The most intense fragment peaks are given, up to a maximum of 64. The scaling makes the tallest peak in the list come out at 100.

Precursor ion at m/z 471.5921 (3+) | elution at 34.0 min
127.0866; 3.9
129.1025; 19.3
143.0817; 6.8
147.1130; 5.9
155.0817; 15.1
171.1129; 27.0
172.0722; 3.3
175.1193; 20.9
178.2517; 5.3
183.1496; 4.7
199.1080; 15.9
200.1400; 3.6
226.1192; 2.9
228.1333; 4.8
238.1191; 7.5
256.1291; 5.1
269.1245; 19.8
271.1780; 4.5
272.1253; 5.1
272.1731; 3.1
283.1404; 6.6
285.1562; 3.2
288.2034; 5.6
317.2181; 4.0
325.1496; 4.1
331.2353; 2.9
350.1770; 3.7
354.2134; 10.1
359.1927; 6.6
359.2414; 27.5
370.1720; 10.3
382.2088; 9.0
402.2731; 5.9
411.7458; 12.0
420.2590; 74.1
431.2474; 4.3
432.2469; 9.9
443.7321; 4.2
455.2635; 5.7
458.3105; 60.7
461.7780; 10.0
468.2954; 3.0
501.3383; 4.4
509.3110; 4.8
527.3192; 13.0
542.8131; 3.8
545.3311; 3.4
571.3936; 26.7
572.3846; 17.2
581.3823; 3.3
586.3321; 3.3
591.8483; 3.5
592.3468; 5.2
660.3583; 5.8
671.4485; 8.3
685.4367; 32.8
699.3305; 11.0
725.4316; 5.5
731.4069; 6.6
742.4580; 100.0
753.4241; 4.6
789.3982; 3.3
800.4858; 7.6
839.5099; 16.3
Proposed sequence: KPISTPEDLN[+0.9840]GLK
Confidence: high
Mods: deamidation on N10
Monoisotopic mass: 1411.7559 Da
Mass error: -1.0 ppm
Cleavages seen: 7 of 12
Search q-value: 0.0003
Peaks accounted for: y1-H2O+ (129.10); b5+ (527.32); y4+ (432.25); y1+ (147.11); y6+ (660.36); b5-H2O+ (509.31); b7+ (753.42); y8++ (443.73); y3+ (317.22); y5+ (545.33); y7+ (789.40)

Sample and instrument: The sample was taken from Moorella thermoacetica ATCC 39073. Recorded for this sample: strain: ATCC 39073. Enzyme: trypsin. These are HCD spectra acquired on Orbitrap Fusion Lumos.